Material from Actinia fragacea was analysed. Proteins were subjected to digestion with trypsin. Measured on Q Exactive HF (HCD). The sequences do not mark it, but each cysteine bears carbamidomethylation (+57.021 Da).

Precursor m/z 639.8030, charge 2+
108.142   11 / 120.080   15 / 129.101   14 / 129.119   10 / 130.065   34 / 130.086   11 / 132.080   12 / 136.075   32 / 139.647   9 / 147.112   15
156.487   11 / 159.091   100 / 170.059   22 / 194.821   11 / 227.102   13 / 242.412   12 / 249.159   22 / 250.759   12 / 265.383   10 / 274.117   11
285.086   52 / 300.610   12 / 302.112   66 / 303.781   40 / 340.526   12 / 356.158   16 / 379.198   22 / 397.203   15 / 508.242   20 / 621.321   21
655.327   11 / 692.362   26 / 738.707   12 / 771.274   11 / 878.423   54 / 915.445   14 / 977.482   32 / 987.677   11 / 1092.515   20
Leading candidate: unidentified